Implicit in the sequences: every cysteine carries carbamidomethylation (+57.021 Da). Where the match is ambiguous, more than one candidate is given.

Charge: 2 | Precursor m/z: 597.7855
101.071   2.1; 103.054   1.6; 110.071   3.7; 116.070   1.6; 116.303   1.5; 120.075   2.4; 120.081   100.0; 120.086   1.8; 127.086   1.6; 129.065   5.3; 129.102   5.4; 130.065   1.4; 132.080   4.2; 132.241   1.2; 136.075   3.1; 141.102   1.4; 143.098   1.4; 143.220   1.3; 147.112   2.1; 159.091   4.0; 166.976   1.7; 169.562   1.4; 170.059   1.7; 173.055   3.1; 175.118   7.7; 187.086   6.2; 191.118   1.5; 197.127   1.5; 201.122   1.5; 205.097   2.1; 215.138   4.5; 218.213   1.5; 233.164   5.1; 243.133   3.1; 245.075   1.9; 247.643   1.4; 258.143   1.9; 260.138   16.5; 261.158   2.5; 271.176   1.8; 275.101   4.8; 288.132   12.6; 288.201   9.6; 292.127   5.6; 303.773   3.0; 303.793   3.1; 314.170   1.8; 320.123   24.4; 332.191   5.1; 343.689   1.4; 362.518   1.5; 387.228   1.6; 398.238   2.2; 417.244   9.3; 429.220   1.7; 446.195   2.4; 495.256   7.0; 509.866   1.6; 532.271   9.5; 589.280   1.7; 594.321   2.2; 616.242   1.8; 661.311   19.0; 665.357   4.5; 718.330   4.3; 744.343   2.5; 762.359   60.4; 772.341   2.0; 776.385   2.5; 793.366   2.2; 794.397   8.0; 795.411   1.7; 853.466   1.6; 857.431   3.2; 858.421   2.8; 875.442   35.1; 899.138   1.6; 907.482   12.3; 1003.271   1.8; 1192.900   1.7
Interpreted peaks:
- 175.118: y1 +R
- 288.201: y2 +I
- 417.244: y3 +E
- 532.271: y4 +D
- 661.311: y5 +E
- 762.359: y6 +T
- 875.442: y7 +L
- 173.055: b2 +DG
- 320.123: b3 +F
- 271.176: y2-NH3
- 744.343: y6-H2O
- 857.431: y7-H2O
- 858.421: y7-NH3
- 429.220: y7-H2O^2+
- 292.127: a3
- 197.127: internal-LT-H2O
- 205.097: internal-GF
- 215.138: internal-LT
- 233.164: internal-FL-CO
- 243.133: internal-EI
- 245.075: internal-ED
- 261.158: internal-FL
- 120.081: imm. F
Rank 1: DGFLTEDEIR
Match confidence: 0.99
Alternative assignments: none
Modifications: none
Molecular formula: C51H79N13O20
Calculated mass: 1193.5564 Da
Error: +0.0 ppm
Backbone bonds with an ion: 8 of 9
Protein match: Reticulocalbin-2-like (LOC116288785, A0A6P8HFX3)
Position in protein: 159-168
Order taken from the database: D1-G2

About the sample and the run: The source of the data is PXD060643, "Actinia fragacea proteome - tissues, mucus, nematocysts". This one is from Actinia fragacea. Experimental condition: extract: SDT buffer protein extract, trypsin digest. Proteolytic enzyme: trypsin. How were the spectra acquired? On Q Exactive HF, using HCD.